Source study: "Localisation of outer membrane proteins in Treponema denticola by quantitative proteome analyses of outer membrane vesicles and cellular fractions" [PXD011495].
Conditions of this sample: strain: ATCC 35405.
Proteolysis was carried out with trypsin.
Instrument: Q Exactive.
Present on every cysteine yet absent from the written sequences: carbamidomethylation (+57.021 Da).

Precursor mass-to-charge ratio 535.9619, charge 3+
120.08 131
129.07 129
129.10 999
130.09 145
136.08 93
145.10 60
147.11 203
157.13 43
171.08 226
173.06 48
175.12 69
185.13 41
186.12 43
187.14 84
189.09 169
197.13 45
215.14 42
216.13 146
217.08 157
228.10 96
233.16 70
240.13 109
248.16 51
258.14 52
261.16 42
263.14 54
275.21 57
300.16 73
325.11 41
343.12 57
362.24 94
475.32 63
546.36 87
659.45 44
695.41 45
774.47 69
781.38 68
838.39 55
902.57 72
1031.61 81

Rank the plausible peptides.
1. TDGSTIEKDIALSKK (confidence 99%)

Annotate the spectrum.
y1-H2O at 129.10 | y1 at 147.11 | a2 at 189.09 | b2 at 217.08 | y1-NH3 at 130.09 | y3 at 362.24 | y5 at 546.36 | y9 at 1031.61 | internal DIA at 300.16 | y8 at 902.57 | y7 at 774.47 | y4 at 475.32 | b4-H2O at 343.12 | y2 at 275.21 | y13++ at 695.41 | y6 at 659.45

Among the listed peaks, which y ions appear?
y1, y2, y3, y4, y5, y6, y7, y8, y9 and y13.